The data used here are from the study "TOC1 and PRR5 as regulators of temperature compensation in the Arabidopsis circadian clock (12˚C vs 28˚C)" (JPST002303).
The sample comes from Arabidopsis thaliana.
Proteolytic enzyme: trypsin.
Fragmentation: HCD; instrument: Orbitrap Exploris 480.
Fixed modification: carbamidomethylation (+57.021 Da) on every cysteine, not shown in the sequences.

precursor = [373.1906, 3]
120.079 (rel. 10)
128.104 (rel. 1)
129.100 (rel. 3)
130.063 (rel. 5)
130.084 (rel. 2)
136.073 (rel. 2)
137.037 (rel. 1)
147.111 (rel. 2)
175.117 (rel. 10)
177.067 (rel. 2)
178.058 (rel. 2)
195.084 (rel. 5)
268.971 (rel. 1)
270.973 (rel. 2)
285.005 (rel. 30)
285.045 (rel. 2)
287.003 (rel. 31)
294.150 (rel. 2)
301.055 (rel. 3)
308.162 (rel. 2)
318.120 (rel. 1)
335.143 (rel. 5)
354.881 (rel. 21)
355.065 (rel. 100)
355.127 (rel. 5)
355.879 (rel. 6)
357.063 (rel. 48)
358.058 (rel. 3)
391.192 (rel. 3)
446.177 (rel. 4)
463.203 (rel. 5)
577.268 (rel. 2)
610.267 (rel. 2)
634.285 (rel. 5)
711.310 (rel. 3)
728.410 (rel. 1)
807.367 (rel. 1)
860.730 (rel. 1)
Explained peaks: 175.12 is y1+, 335.14 is y2+, 463.20 is y3+, 610.27 is y4+, 711.31 is y5+, 294.15 is b3+, 318.12 is y2-NH3+, 446.18 is y3-NH3+, 807.37 is y6-NH3+, 129.10 is a2+, 120.08 is imm(F)
Possible sequences:
  VGHLTFQCR | probable
PTMs: only the fixed ones
Monoisotopic mass: 1116.5498 Da
Precursor neutral mass: 1116.550 Da